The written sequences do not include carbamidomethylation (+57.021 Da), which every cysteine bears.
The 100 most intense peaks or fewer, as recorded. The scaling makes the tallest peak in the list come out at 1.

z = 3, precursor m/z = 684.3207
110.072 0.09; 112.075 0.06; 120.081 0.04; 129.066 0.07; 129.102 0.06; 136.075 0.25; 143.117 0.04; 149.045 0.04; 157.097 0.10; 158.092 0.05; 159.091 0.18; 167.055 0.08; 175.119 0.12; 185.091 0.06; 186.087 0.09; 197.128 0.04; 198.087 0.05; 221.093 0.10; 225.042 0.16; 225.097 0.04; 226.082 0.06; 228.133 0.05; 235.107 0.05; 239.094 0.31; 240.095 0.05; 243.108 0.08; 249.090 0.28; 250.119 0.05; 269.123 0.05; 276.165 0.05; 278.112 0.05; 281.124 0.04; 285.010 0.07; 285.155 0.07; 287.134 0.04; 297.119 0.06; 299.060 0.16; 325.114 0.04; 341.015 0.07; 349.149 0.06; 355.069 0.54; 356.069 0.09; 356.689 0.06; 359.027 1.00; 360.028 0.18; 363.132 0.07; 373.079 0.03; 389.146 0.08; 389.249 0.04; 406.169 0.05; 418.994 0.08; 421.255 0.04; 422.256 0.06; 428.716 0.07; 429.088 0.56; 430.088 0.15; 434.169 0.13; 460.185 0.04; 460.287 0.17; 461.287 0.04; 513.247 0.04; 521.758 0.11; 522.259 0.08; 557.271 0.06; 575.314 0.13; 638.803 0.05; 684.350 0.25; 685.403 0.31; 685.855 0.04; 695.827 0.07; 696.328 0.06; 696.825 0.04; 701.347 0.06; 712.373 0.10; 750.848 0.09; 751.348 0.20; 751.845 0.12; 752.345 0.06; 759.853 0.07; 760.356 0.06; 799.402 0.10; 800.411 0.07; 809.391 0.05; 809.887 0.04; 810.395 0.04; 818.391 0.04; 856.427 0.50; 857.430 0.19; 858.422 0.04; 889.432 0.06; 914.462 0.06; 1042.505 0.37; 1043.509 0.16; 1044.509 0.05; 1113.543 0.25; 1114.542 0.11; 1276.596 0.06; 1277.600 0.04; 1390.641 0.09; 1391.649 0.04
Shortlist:
#1 M(ox)TNAVQNYAWGSHDALTR, probability 99%
Modified residues: oxidation on M1 | Calculated monoisotopic mass: 2049.9327 Da | Error: +3.7 ppm | Cleavages seen: 16 of 17 | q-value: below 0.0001 | Order taken from the database: M1-T2
Fragment matches: 175.119 (y1), 276.165 (y2), 389.249 (y3), 460.287 (y4), 575.314 (y5), 712.373 (y6), 356.689 (y6^2), 799.402 (y7), 856.427 (y8), 428.716 (y8^2), 1042.505 (y9), 521.758 (y9^2), 1113.543 (y10), 557.271 (y10^2), 1276.596 (y11), 638.803 (y11^2), 1390.641 (y12), 695.827 (y12^2), 759.853 (y13^2), 809.391 (y14^2), 249.090 (b2), 363.132 (b3), 434.169 (b4), 158.092 (y1-NH3), 513.247 (y9-NH3^2), 750.848 (y13-H2O^2), 751.348 (y13-NH3^2), 185.091 (b2-CH4SO), 221.093 (a2), 186.087 (NA internal), 225.097 (SH internal), 228.133 (VQ internal), 235.107 (YA internal), 243.108 (QN internal), 250.119 (NY-CO internal), 269.123 (TNA-H2O internal), 278.112 (NY internal), 285.155 (NAV internal), 287.134 (TNA internal), 349.149 (NYA internal), 406.169 (QNY internal), 110.072 (immonium H), 136.075 (immonium Y), 159.091 (immonium W), 461.287 (y4+i), 522.259 (y9^2+i), 696.328 (y12^2+i), 696.825 (y12^2+2i), 751.845 (y13-NH3^2+i), 752.345 (y13-NH3^2+2i), 760.356 (y13^2+i), 800.411 (y7+i), 809.887 (y14^2+i), 810.395 (y14^2+2i), 857.430 (y8+i), 1043.509 (y9+i), 1044.509 (y9+2i), 1114.542 (y10+i), 1277.600 (y11+i), 1391.649 (y12+i)

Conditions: Proteins were cut into peptides with trypsin. Fragmentation by HCD; spectra measured on Q Exactive.